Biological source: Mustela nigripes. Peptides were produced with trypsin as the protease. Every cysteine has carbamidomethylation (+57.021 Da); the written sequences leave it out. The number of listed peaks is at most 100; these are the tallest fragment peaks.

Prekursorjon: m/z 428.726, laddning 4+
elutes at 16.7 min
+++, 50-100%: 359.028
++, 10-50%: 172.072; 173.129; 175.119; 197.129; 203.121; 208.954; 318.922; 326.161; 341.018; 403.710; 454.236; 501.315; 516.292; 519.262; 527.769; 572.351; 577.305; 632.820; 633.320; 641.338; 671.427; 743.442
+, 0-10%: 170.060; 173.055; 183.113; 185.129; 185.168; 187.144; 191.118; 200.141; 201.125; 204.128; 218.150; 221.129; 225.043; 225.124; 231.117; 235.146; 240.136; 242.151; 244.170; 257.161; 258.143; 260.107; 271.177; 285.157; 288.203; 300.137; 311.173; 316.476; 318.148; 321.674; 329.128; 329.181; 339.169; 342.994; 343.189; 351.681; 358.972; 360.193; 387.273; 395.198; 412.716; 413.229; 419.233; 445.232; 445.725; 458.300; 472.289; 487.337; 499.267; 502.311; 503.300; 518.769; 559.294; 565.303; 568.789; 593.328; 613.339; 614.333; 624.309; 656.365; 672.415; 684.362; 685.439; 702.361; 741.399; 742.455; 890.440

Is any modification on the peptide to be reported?
No reportable modification.

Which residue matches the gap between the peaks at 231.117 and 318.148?
Gap 87.031: serine (S), residue mass 87.032.

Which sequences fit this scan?
MVSLQVFTSHNHRR (secure)

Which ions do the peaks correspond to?
175.119 = y1, 360.193 = y5^2, 403.710 = y6^2, 454.236 = y7^2, 527.769 = y8^2, 577.305 = y9^2, 641.338 = y10^2, 741.399 = y12^2, 231.117 = b2, 318.148 = b3, 559.294 = b5, 565.303 = y4-NH3, 702.361 = y5-NH3, 351.681 = y5-NH3^2, 395.198 = y6-NH3^2, 890.440 = y7-NH3, 445.232 = y7-H2O^2, 445.725 = y7-NH3^2, 518.769 = y8-H2O^2, 519.262 = y8-NH3^2, 568.789 = y9-NH3^2, 632.820 = y10-NH3^2, 300.137 = b3-H2O, 413.229 = b4-H2O, 203.121 = a2, 311.173 = int(SLQ-H2O), 329.181 = int(SLQ), 633.320 = y10-NH3^2 iso1

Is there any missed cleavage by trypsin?
The peptide has 1, after R13.

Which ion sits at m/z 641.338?
m/z 641.338: y10^2, the last 10 residues (QVFTSHNHRR), charge 2+.